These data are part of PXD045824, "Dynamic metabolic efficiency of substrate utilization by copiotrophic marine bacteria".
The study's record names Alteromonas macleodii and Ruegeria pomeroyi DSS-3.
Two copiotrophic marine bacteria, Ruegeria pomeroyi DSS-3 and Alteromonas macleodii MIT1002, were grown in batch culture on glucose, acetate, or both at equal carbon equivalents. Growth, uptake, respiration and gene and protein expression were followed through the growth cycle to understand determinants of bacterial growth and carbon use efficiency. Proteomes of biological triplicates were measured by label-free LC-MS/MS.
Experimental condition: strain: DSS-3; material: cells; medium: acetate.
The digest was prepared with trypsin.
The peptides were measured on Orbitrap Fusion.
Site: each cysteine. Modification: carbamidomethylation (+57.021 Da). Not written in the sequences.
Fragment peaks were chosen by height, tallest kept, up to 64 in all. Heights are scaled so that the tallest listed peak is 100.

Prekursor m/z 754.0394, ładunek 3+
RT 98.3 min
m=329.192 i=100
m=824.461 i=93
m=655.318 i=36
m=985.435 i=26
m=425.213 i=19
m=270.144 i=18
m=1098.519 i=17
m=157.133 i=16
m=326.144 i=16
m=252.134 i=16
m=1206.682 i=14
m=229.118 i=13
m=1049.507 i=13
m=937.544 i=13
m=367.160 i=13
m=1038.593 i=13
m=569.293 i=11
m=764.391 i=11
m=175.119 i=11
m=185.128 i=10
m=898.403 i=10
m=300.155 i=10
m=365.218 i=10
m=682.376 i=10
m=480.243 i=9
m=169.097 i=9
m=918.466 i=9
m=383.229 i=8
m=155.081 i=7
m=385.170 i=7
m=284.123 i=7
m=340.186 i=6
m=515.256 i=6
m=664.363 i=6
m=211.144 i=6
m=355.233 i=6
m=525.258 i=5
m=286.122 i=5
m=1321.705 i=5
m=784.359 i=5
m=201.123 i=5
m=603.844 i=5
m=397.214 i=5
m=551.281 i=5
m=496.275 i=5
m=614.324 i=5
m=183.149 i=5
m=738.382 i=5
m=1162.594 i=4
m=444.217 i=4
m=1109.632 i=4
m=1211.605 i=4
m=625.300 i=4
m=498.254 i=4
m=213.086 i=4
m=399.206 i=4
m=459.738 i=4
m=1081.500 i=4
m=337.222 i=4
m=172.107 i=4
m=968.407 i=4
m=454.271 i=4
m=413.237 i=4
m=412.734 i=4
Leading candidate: TSHVPLEPGMILSNEPGYYR, probability 99%
PTMs: none
Chemical formula: C101H154N26O31S
Calculated mass: 2259.0994 Da
Explained intensity: 31%
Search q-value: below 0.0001
Neutral mass: 2259.096 Da
Order taken from the database: T1-H3, P5-E7, P8-G9, P16-Y19
Fragment assignments:
m=329.192 i=100 ?
m=824.461 i=93 ?
m=655.318 i=36 y5
m=985.435 i=26 y8
m=425.213 i=19 b4
m=270.144 i=18 ?
m=1098.519 i=17 y9
m=157.133 i=16 ?
m=326.144 i=16 b3
m=252.134 i=16 ?
m=1206.682 i=14 ?
m=229.118 i=13 ?
m=1049.507 i=13 b10
m=937.544 i=13 ?
m=367.160 i=13 ?
m=1038.593 i=13 ?
m=569.293 i=11 ?
m=764.391 i=11 b7
m=175.119 i=11 y1
m=185.128 i=10 ?
m=898.403 i=10 y7
m=300.155 i=10 ?
m=365.218 i=10 ?
m=682.376 i=10 ?
m=480.243 i=9 ?
m=169.097 i=9 ?
m=918.466 i=9 b9
m=383.229 i=8 ?
m=155.081 i=7 ?
m=385.170 i=7 ?
m=284.123 i=7 int(EPG)
m=340.186 i=6 int(PLE)
m=515.256 i=6 ?
m=664.363 i=6 ?
m=211.144 i=6 ?
m=355.233 i=6 ?
m=525.258 i=5 b10(2+)
m=286.122 i=5 int(PGM)
m=1321.705 i=5 ?
m=784.359 i=5 y6
m=201.123 i=5 ?
m=603.844 i=5 ?
m=397.214 i=5 ?
m=551.281 i=5 ?
m=496.275 i=5 ?
m=614.324 i=5 ?
m=183.149 i=5 ?
m=738.382 i=5 ?
m=1162.594 i=4 b11
m=444.217 i=4 ?
m=1109.632 i=4 ?
m=1211.605 i=4 y10
m=625.300 i=4 int(PLEPGM)
m=498.254 i=4 ?
m=213.086 i=4 ?
m=399.206 i=4 int(PGMI)
m=459.738 i=4 b9(2+)
m=1081.500 i=4 y9-17
m=337.222 i=4 ?
m=172.107 i=4 ?
m=968.407 i=4 y8-17
m=454.271 i=4 ?
m=413.237 i=4 ?
m=412.734 i=4 ?